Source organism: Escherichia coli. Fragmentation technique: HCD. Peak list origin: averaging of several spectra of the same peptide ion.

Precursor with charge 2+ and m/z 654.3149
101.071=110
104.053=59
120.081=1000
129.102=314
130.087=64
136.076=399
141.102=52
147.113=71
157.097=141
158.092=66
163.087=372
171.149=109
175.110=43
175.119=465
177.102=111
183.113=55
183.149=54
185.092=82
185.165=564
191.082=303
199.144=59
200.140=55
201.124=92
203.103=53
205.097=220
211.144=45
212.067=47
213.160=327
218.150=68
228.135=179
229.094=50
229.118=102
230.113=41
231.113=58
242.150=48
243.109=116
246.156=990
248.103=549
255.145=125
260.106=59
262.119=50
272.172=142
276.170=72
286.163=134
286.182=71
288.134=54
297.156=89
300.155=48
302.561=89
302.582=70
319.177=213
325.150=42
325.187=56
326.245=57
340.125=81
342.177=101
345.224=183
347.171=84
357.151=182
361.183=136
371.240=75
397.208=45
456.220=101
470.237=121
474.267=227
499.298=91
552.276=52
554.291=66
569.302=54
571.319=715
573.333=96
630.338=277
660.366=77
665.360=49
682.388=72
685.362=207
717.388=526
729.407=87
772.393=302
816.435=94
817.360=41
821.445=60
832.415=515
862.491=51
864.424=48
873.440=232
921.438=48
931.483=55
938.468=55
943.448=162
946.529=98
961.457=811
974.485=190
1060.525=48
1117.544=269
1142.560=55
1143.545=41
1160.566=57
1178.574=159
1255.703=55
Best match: (+43.01)-FGVEDGSVEGLR
Confidence: very high, 99%
Competing matches: none found
Modified residues: carbamylation on the N-terminus | Elemental formula: C55H86N16O21 | Share of listed intensity explained: 37% | Protein's organism: Escherichia coli | Stretches of unproven order: G10-L11
Explained peaks: [(175.119, "y1"), (345.224, "y3"), (474.267, "y4"), (573.333, "y5"), (660.366, "y6"), (717.388, "y7"), (832.415, "y8"), (961.457, "y9"), (1060.525, "y10"), (1117.544, "y11"), (191.082, "b1"), (248.103, "b2"), (347.171, "b3"), (158.092, "y1-NH3"), (943.448, "y9-H2O"), (163.087, "a1"), (319.177, "a3"), (300.155, "internal EGL"), (120.081, "imm F")]